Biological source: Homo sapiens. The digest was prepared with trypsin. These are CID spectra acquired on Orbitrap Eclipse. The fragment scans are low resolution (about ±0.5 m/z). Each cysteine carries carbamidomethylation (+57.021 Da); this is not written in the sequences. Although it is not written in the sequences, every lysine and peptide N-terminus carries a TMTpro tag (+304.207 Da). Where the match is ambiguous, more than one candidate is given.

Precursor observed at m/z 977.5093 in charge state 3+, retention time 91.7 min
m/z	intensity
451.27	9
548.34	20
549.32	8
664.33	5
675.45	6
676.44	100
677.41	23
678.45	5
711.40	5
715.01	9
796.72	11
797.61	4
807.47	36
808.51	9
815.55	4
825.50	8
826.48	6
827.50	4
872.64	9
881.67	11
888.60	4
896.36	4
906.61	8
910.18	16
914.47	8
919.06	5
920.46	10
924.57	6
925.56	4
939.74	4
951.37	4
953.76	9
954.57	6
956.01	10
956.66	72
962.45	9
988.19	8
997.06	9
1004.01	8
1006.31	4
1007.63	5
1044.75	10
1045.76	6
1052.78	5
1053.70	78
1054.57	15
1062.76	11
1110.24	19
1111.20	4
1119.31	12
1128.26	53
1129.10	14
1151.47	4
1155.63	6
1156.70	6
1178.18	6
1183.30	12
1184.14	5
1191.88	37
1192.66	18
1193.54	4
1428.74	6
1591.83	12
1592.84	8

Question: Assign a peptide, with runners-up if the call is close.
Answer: EFSFVQLSDAYSTGSSLMPQK
Probability: 98%
Other contenders: none close

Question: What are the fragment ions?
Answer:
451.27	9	y1
548.34	20	none
549.32	8	none
664.33	5	none
675.45	6	none
676.44	100	y3
677.41	23	y3 iso1
678.45	5	none
711.40	5	none
715.01	9	b10^2+
796.72	11	b11^2+
797.61	4	none
807.47	36	y4
808.51	9	y4 iso1
815.55	4	b4
825.50	8	none
826.48	6	none
827.50	4	none
872.64	9	none
881.67	11	b13-18^2+
888.60	4	y14^2+
896.36	4	none
906.61	8	none
910.18	16	b14-18^2+
914.47	8	b5
919.06	5	b14^2+
920.46	10	y5
924.57	6	none
925.56	4	none
939.74	4	none
951.37	4	none
953.76	9	b15-18^2+
954.57	6	none
956.01	10	none
956.66	72	none
962.45	9	b15^2+
988.19	8	none
997.06	9	b16-18^2+
1004.01	8	none
1006.31	4	none
1007.63	5	y6
1044.75	10	none
1045.76	6	none
1052.78	5	none
1053.70	78	b17-18^2+
1054.57	15	none
1062.76	11	b17^2+
1110.24	19	none
1111.20	4	none
1119.31	12	b18-18^2+
1128.26	53	b18^2+
1129.10	14	none
1151.47	4	y8
1155.63	6	b7
1156.70	6	none
1178.18	6	none
1183.30	12	none
1184.14	5	none
1191.88	37	none
1192.66	18	none
1193.54	4	none
1428.74	6	b10
1591.83	12	b11
1592.84	8	b11 iso1

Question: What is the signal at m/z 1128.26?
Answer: For m/z 1128.26, the assignment is b18^2+: the first 18 residues (EFSFVQLSDAYSTGSSLM), charge 2+.

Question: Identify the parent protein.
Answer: Argininosuccinate lyase (ASL, P04424), residues 267 to 287.